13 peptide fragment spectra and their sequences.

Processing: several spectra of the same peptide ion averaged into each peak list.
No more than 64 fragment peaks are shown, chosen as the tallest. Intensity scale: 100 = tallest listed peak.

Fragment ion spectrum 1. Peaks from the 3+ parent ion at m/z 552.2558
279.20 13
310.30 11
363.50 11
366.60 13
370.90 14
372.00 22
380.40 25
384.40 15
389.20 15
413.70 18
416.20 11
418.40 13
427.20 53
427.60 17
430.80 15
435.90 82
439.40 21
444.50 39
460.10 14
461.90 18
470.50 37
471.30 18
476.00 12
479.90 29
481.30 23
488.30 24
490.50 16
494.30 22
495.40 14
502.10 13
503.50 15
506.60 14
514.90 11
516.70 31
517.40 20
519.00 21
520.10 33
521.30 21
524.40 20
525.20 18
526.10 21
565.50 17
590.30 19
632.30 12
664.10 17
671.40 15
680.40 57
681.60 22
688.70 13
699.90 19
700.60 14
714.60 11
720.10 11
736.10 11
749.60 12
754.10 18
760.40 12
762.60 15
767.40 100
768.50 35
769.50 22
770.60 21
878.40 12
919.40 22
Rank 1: MFHENTQSDAALYK
Posterior probability: 99%
Peak labels: y2+ 310.30, y4+ 494.30, y5+ 565.50, y6+ 680.40, y7+ 767.40, y7++ 384.40, y13++ 762.60, b2+ 279.20, b3+ 416.20, b6+ 760.40, b7++ 444.50, b8++ 488.30, b7-H2O++ 435.90, y6+ isotope 681.60, y7+ isotope 768.50

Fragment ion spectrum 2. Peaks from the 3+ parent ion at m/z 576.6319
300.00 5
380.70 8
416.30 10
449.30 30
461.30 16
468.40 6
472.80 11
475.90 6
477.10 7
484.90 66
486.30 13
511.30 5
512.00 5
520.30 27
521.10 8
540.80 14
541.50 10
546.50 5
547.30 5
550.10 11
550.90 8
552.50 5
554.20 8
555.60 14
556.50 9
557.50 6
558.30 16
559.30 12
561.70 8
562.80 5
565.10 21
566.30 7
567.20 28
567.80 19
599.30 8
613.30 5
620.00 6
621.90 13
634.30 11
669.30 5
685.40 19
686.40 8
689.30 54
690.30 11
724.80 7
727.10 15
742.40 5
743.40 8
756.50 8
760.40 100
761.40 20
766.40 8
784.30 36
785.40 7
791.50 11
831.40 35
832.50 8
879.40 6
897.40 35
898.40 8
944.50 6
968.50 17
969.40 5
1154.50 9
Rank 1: LGEGELGQLAADINAEK
Posterior probability: 99%
Peak labels: y4+ 461.30, y6+ 689.30, y7+ 760.40, y7++ 380.70, y8+ 831.40, y8++ 416.30, y9+ 944.50, y9++ 472.80, y12++ 621.90, b5+ 486.30, b6+ 599.30, b8+ 784.30, b9+ 897.40, b9++ 449.30, b10+ 968.50, b10++ 484.90, b11++ 520.30, b12+ 1154.50, b13++ 634.30, b15++ 727.10, b16++ 791.50, y7-H2O+ 742.40, y7-NH3+ 743.40, b8-H2O+ 766.40, b9-H2O+ 879.40, b10-H2O++ 475.90, b11-H2O++ 511.30, y6+ isotope 690.30, y7+ isotope 761.40, b8+ isotope 785.40, y8+ isotope 832.50, b9+ isotope 898.40, b10+ isotope 969.40

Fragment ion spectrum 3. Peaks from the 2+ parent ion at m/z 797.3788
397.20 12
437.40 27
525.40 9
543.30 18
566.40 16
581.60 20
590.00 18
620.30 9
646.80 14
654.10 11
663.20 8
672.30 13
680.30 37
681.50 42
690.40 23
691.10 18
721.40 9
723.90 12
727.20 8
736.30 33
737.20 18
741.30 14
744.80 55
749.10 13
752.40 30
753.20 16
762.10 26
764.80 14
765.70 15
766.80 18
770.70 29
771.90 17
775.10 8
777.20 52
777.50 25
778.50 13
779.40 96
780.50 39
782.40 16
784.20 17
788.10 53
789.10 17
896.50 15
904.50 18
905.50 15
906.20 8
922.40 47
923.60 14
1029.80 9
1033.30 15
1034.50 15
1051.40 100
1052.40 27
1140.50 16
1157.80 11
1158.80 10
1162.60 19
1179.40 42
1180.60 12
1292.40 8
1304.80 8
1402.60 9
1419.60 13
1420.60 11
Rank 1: LTSLQEQNNEFDR
Posterior probability: 99%
Peak labels: y4+ 566.40, y5+ 680.30, y7+ 922.40, y8+ 1051.40, y9+ 1179.40, y10++ 646.80, y11++ 690.40, b5+ 543.30, b6+ 672.30, b11+ 1304.80, b12+ 1419.60, y5-NH3+ 663.20, y11-H2O++ 681.50, b4-H2O+ 397.20, b7-H2O+ 782.40, b8-H2O+ 896.50, b10-NH3+ 1140.50, b12-NH3+ 1402.60, prec-H2O++ 788.10, y7+ isotope 923.60, y8+ isotope 1052.40, y9+ isotope 1180.60, b12+ isotope 1420.60

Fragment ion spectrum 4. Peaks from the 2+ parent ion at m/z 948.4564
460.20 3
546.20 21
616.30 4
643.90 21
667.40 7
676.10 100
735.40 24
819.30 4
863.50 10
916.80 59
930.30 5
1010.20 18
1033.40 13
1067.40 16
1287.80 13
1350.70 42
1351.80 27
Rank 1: ITSEDPGEGFKPSSGM(+15.99)IK
Posterior probability: 90%
Peak labels: y7+ 735.40, y8+ 863.50, y9+ 1010.20, y10+ 1067.40, y13+ 1350.70, y13++ 676.10, b5+ 546.20, b10+ 1033.40, b16++ 819.30, y13+ isotope 1351.80

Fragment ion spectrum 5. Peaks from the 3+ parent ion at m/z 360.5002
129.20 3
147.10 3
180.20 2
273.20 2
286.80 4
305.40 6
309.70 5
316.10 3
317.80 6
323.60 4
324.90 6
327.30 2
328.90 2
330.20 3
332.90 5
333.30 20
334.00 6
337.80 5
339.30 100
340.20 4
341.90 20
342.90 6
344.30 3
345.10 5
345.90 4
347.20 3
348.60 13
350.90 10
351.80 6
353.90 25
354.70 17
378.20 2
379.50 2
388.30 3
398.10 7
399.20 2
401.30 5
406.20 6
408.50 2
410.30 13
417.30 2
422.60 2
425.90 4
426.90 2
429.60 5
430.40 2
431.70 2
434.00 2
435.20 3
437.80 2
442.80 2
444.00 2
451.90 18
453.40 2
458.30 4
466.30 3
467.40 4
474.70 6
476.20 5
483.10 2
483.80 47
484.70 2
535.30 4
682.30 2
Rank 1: IM(+15.99)HM(+15.99)ETSAK
Posterior probability: 99%
Peak labels: y1+ 147.10, y4+ 406.20, y5+ 535.30, y6+ 682.30, y6++ 341.90, y7++ 410.30, y8++ 483.80, b3+ 398.10, b3+ isotope 399.20

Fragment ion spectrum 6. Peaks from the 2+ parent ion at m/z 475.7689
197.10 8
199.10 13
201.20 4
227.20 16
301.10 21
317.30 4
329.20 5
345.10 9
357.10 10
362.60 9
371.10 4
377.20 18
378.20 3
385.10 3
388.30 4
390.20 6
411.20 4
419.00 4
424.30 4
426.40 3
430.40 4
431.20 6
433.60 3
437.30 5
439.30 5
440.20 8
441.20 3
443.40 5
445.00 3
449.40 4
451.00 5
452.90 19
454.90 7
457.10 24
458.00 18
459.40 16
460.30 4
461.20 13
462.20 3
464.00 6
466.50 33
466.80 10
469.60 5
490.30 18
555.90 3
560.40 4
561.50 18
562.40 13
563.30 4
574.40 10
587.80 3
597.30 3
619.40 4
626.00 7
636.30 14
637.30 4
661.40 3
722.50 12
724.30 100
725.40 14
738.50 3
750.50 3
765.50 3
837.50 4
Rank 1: ILYALSDR
Posterior probability: 99%
Peak labels: y3+ 377.20, y4+ 490.30, y6+ 724.30, y7+ 837.50, b2+ 227.20, b3+ 390.20, b4+ 461.20, b5+ 574.40, b6+ 661.40, a2+ 199.10, prec-H2O++ 466.50, y3+ isotope 378.20, b4+ isotope 462.20, y6+ isotope 725.40

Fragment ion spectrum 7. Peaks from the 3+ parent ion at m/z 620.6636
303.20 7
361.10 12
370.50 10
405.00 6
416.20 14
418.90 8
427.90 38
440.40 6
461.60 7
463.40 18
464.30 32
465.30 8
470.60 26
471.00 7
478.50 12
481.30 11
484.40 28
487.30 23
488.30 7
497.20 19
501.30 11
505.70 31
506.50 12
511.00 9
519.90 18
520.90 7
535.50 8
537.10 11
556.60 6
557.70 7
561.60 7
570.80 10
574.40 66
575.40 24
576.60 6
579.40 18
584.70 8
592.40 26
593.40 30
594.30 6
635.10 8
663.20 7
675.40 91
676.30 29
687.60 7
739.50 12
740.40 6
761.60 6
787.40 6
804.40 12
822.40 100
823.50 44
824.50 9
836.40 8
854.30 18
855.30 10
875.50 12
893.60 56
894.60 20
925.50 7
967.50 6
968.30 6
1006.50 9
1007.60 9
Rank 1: SRGYKFDIAFTSALQR
Posterior probability: 99%
Peak labels: y2+ 303.20, y3+ 416.20, y4+ 487.30, y5+ 574.40, y6+ 675.40, y7+ 822.40, y8+ 893.60, y9+ 1006.50, y10++ 561.60, b4+ 464.30, b5+ 592.40, b6+ 739.50, b6++ 370.50, b7+ 854.30, b7++ 427.90, b8+ 967.50, b8++ 484.40, b9++ 519.90, b10++ 593.40, b12++ 687.60, y7-H2O+ 804.40, b7-H2O+ 836.40, b9-H2O++ 511.00, b4+ isotope 465.30, y4+ isotope 488.30, y5+ isotope 575.40, y6+ isotope 676.30, b6+ isotope 740.40, y7+ isotope 823.50, b7+ isotope 855.30, y8+ isotope 894.60

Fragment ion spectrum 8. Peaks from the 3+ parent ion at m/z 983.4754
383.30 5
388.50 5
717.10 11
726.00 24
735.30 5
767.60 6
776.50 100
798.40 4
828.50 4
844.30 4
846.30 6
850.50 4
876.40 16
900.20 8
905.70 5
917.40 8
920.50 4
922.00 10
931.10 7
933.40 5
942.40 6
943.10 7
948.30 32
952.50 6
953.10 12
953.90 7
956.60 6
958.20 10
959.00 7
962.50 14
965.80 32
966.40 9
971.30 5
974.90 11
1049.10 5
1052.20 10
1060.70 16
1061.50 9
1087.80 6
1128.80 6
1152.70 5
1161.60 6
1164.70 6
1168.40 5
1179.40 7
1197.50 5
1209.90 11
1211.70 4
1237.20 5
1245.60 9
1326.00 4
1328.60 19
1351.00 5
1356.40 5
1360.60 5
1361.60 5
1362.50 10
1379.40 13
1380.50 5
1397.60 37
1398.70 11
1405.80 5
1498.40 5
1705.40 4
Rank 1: SATSLADEASTYSITPM(+15.99)SATALM(+15.99)DLIQK
Posterior probability: 90%
Peak labels: y13++ 726.00, y14++ 776.50, y17++ 958.20, y19++ 1052.20, y20++ 1087.80, y22++ 1209.90, b9+ 846.30, b10+ 933.40, b12+ 1197.50, b14+ 1397.60, b16++ 798.40, b9-H2O+ 828.50, b26-H2O++ 1328.60, y7+ or y16++ 876.40, b14+ isotope 1398.70

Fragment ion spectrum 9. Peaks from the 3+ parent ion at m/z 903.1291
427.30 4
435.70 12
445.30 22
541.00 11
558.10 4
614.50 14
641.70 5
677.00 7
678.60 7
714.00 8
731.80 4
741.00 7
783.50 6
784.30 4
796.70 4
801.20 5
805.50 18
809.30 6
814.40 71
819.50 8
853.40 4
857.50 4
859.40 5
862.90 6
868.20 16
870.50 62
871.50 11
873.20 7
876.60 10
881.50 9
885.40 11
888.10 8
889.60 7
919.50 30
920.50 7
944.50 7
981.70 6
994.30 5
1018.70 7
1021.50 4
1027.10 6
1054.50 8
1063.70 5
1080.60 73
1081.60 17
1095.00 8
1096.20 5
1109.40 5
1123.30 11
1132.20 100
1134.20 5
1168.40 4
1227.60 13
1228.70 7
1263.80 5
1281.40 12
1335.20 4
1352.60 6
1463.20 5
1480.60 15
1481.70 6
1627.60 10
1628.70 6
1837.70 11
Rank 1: QSFGVNSVSDFLAQFPIPTNLPSNK
Posterior probability: 99%
Peak labels: y4+ 445.30, y5+ 558.10, y8+ 870.50, y8++ 435.70, y10+ 1080.60, y10++ 541.00, y11+ 1227.60, y11++ 614.50, y12++ 678.60, y13++ 714.00, y18++ 994.30, y20++ 1095.00, b8+ 819.50, b10+ 1021.50, b11+ 1168.40, b13+ 1352.60, b13++ 677.00, b14+ 1480.60, b14++ 741.00, b15+ 1627.60, b15++ 814.40, b16++ 862.90, b17+ 1837.70, b17++ 919.50, b19++ 1018.70, b21++ 1132.20, y8-NH3+ 853.40, b14-H2O++ 731.80, b15-H2O++ 805.50, b21-H2O++ 1123.30, b12+ or b24++ 1281.40, y8+ isotope 871.50, y10+ isotope 1081.60, y11+ isotope 1228.70, b14+ isotope 1481.70, b15+ isotope 1628.70

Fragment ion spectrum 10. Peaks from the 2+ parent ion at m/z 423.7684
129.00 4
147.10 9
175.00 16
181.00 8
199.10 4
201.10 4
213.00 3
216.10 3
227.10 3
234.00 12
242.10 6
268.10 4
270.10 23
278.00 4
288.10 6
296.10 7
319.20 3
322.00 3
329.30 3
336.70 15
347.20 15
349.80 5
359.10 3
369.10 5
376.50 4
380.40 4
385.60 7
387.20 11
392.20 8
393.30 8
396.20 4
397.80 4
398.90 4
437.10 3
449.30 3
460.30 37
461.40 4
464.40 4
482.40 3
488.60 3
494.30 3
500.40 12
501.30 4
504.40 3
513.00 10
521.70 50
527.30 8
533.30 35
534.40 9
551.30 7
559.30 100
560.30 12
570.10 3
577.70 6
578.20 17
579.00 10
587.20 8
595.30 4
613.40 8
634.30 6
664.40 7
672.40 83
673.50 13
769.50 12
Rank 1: SSIVILSK
Posterior probability: 99%
Peak labels: y2+ 234.00, y3+ 347.20, y4+ 460.30, y5+ 559.30, y6+ 672.40, y6++ 336.70, b2+ 175.00, b3+ 288.10, b4+ 387.20, b5+ 500.40, b6+ 613.40, y2-H2O+ 216.10, b3-H2O+ 270.10, b4-H2O+ 369.10, b6-H2O+ 595.30, y1+ or a2+ 147.10, y4+ isotope 461.40, b5+ isotope 501.30, y5+ isotope 560.30, y6+ isotope 673.50

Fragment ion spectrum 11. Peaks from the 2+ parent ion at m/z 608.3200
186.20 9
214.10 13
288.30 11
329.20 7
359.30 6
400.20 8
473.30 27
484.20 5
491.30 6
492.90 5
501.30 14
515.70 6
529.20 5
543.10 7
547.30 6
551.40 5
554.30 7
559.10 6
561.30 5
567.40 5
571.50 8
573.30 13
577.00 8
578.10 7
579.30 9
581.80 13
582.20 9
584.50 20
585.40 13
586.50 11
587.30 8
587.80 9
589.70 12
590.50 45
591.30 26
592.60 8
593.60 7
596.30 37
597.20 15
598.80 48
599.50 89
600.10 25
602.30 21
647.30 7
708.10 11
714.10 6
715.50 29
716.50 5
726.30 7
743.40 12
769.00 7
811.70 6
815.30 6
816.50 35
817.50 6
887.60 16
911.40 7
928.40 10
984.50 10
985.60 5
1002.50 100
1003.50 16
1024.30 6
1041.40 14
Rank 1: NVDATIENALR
Posterior probability: 99%
Peak labels: y2+ 288.30, y3+ 359.30, y4+ 473.30, y5+ 602.30, y6+ 715.50, y7+ 816.50, y8+ 887.60, y9+ 1002.50, y10++ 551.40, b2+ 214.10, b3+ 329.20, b4+ 400.20, b5+ 501.30, b7+ 743.40, b9+ 928.40, b10+ 1041.40, y9-H2O+ 984.50, b5-NH3+ 484.20, b6-H2O+ 596.30, b7-NH3+ 726.30, b9-NH3+ 911.40, a2+ 186.20, prec-H2O++ 599.50, b6-H2O+ isotope 597.20, y6+ isotope 716.50, y7+ isotope 817.50, y9+ isotope 1003.50

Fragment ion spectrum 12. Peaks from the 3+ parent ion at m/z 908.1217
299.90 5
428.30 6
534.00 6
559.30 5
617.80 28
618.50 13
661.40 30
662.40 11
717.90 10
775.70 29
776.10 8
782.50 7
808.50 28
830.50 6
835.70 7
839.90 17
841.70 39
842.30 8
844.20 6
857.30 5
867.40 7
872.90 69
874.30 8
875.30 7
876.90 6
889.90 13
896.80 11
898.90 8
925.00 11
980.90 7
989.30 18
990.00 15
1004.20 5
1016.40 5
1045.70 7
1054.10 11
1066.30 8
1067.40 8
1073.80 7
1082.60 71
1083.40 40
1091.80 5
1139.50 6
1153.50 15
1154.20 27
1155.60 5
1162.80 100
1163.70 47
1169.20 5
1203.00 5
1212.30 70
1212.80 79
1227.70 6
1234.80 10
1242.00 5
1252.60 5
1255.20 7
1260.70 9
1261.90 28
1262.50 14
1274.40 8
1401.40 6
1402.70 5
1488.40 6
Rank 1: SLVVC(+57.02)GEEGLDEISPAGPTHTWLVR
Posterior probability: 99%
Peak labels: y9++ 534.00, y11+ 1234.80, y11++ 617.80, y12++ 661.40, y13++ 717.90, y14++ 782.50, y15++ 839.90, y17++ 925.00, y18++ 989.30, y19++ 1054.10, y20++ 1082.60, y21++ 1162.80, y21+++ 775.70, y22++ 1212.30, y22+++ 808.50, y23++ 1261.90, y23+++ 841.70, b5+ 559.30, b8+ 874.30, b24++ 1274.40, y21-H2O++ 1153.50, y23-H2O++ 1252.60, y16++ or b18-H2O++ 896.80, y9+ or b21-H2O++ 1066.30

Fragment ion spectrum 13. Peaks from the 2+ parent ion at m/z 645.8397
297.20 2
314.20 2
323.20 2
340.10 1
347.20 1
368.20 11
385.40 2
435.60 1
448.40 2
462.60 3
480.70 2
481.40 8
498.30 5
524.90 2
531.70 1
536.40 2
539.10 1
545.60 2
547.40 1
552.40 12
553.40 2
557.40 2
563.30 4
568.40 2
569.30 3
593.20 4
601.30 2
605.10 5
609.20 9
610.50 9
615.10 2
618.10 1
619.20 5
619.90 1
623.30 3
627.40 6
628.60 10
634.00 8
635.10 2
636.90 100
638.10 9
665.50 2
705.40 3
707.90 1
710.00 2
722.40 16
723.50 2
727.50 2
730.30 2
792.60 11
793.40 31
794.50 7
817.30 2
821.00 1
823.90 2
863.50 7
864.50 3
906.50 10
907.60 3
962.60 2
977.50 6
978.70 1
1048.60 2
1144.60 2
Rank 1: QNAALAIM(+15.99)DSLK
Posterior probability: 99%
Peak labels: y3+ 347.20, y5+ 609.20, y6+ 722.40, y7+ 793.40, y8+ 906.50, y9+ 977.50, y10+ 1048.60, b5+ 498.30, b6+ 569.30, y6-NH3+ 705.40, b3-NH3+ 297.20, b4-NH3+ 368.20, b6-NH3+ 552.40, b7-NH3+ 665.50, prec-H2O++ 636.90, b6-NH3+ isotope 553.40, y6+ isotope 723.50, y7+ isotope 794.50, y8+ isotope 907.60

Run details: The sample material stems from Schizosaccharomyces pombe. Fragmentation | CID. Low-resolution MS/MS; allow 0.5 m/z on fragment masses.